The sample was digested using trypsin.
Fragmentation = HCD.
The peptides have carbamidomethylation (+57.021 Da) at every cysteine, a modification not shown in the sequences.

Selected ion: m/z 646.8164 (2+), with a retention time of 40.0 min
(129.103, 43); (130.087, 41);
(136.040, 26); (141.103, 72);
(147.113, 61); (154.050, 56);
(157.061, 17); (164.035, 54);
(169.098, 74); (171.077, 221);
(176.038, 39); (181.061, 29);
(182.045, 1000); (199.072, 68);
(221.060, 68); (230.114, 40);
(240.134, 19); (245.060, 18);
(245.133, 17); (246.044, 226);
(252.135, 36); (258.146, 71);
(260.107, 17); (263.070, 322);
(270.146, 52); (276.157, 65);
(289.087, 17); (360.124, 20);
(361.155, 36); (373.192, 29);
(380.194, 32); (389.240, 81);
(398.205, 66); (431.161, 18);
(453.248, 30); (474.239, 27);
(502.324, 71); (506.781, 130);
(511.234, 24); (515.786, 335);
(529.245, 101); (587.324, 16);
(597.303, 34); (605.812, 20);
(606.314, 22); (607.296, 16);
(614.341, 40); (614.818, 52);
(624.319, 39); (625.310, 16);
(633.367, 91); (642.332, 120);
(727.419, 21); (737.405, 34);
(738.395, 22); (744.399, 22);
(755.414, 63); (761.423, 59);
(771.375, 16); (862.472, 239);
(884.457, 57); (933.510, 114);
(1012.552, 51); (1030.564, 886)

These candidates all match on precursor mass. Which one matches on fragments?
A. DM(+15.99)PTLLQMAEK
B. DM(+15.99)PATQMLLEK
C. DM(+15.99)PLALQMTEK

B fits best. The number of matched b and y ions is 7 for A, 13 for B and 7 for C.

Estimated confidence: 0.99
Assigned peaks: y1-H2O (129.10); y1-NH3 (130.09); internal-PA-CO (141.10); y1 (147.11); internal-PA (169.10); b2-CH4SO (199.07); internal-TQ (230.11); b2-H2O (245.06); internal-ML (245.13); internal-PAT-H2O (252.14); y2-H2O (258.15); internal-QM (260.11); b2 (263.07); internal-PAT (270.15); y2 (276.16); b3 (360.12); internal-TQM (361.16); internal-QML (373.19); y3 (389.24); internal-PATQ (398.21); b4 (431.16); internal-TQML (474.24); y4 (502.32); y9-H2O++ (506.78); y9++ (515.79); internal-PATQM (529.25); prec-CH4SO++ (614.82); y5 (633.37); internal-PATQML (642.33); y6-NH3 (744.40); y6 (761.42); y7 (862.47); y8 (933.51); y9-H2O (1012.55); y9 (1030.56)